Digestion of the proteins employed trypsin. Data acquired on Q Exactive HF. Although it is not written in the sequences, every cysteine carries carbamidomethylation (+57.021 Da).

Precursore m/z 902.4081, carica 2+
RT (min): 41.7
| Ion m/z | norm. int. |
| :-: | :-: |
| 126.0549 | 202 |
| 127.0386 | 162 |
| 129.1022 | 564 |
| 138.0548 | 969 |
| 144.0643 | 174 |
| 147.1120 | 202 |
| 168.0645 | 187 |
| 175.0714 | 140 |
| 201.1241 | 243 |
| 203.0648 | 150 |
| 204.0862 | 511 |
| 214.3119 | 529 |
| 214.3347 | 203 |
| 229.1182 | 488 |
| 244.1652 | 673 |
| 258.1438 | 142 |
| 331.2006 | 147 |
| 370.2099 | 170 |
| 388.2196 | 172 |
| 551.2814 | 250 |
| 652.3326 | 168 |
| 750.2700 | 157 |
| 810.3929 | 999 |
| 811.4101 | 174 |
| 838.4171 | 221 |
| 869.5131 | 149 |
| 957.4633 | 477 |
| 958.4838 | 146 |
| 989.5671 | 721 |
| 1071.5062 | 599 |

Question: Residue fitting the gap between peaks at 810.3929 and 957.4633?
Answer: That is a gap of 147.0704, so it matches phenylalanine (F) (residue mass 147.0684).

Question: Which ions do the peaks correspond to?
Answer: 147.1120 y1 +K, 244.1652 y2 +P, 331.2006 y3 +S, 388.2196 y4 +G, 551.2814 y5 +Y, 652.3326 y6 +T, 810.3929 y8 +GT, 957.4633 y9 +F, 1071.5062 y10 +N, 229.1182 b2 +LD, 129.1022 y1-18, 370.2099 y4-18, 201.1241 a2, 175.0714 internal SS, 203.0648 internal DS

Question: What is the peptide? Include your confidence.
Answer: LDSSDSQNFGTTYGSPK (very high, 99%)

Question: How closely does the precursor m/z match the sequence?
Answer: m/z (calc) = 902.4052; error = +3.2 ppm.

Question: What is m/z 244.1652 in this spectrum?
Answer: Peak m/z 244.1652 -> y2: the last 2 residues (PK), charge 1+.